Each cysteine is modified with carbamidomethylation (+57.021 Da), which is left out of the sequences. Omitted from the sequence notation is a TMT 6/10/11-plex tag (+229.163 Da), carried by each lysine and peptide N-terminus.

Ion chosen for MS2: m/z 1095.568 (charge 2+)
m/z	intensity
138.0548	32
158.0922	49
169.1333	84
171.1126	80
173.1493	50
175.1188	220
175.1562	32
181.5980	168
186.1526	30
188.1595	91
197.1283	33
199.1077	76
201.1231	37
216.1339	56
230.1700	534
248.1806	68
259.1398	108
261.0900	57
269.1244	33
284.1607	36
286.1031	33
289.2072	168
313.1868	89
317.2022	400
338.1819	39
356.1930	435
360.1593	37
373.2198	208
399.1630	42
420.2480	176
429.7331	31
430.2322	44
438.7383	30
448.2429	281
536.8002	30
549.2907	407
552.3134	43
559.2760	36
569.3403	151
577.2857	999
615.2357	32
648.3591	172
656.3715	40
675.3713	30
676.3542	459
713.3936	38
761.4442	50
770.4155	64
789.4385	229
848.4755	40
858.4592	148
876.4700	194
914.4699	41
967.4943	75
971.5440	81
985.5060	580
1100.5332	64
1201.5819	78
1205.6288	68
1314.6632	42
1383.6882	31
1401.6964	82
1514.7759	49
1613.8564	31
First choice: SMEVLSITDAGSGGSPVPTR
Probability: 99%
Matched intensity: 89% | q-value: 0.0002 | Measured neutral mass: 2189.121 Da | Residues whose order the peaks leave open: G11-S12, P16-V17, P18-T19
Matched peaks: 577.2857 (b3), 985.5060 (y11), 230.1700 (intact tag), 676.3542 (b4), 356.1930 (y3-NH3), 549.2907 (a3), 317.2022 (b1), 448.2429 (b2), 789.4385 (b5), 175.1188 (y1), 373.2198 (y3), 876.4700 (b6), 420.2480 (a2), 648.3591 (a4), 289.2072 (a1), 569.3403 (y5), 858.4592 (b6-H2O), 259.1398 (y2-NH3), 169.1333 (int(PV-CO)), 1401.6964 (y15), 971.5440 (b7-H2O), 171.1126 (int(PT-CO)), 1201.5819 (y13), 199.1077 (int(PT)), 967.4943 (y11-H2O), 1205.6288 (b9), 770.4155 (y8), 1100.5332 (y12), 261.0900 (int(ME)), 761.4442 (a5), 158.0922 (y1-NH3), 1514.7759 (y16), 430.2322 (b2-H2O), 552.3134 (y5-NH3), 1314.6632 (y14), 914.4699 (y10), 656.3715 (y6), 848.4755 (a6), 713.3936 (y7), 360.1593 (int(MEV)), 201.1231 (int(LS)), 284.1607 (int(SPV)), 559.2760 (b3-H2O), 197.1283 (int(PV)), 1383.6882 (y15-H2O), 1613.8564 (y17)

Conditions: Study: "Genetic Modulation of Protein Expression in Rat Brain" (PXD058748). Taxonomy: Rattus norvegicus. Conditions of this sample: material: whole brain. Protease used: trypsin. Mass spectrometer: Orbitrap Fusion. Fragmentation method: HCD.